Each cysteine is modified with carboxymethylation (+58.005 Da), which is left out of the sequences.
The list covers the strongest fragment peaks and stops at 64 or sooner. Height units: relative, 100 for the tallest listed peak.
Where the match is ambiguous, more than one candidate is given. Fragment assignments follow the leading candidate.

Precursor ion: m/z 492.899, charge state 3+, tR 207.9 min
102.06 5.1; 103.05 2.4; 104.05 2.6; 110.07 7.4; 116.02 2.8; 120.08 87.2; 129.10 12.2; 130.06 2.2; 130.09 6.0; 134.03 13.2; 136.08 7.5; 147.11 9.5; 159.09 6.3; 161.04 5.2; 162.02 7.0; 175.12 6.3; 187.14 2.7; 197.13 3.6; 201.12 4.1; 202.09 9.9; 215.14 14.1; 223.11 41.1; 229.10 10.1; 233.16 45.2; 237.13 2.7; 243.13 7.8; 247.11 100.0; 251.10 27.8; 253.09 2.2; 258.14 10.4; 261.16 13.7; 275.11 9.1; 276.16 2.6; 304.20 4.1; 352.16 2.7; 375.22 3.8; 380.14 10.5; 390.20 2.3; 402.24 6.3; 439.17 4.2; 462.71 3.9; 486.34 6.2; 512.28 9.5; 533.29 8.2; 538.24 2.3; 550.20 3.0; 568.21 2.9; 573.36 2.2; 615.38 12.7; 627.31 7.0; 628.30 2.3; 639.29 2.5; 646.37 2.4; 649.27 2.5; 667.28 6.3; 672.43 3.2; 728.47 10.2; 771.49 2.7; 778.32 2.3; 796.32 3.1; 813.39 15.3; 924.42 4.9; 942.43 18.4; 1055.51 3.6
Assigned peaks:
mz,ion
147.11,y1
276.16,y2
375.22,y3
512.28,y4
627.31,y5
813.39,y6
942.43,y7
1055.51,y8
275.11,b2
129.10,y1-H2O
130.09,y1-NH3
258.14,y2-H2O
924.42,y7-H2O
462.71,y7-H2O^2+
134.03,a1
247.11,a2
215.14,int(LE-CO)
233.16,int(IF-CO)
237.13,int(HV)
243.13,int(LE)
253.09,int(DH)
261.16,int(IF)
352.16,int(DHV)
390.20,int(FLE)
439.17,int(WDH)
538.24,int(WDHV)
568.21,int(EWDH)
102.06,imm E
110.07,imm H
120.08,imm F
159.09,imm W
Candidates: {"CIFLEWDHVEK": "firm, 99%"}
Theoretical neutral mass: 1475.6755 Da | Neutral mass: 1475.675 Da

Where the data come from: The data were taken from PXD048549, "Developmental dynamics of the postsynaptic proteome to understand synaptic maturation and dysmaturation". The study covers Callithrix jacchus and Mus musculus. Proteolysis: trypsin. Instrument = Q Exactive HF-X; fragmentation = HCD.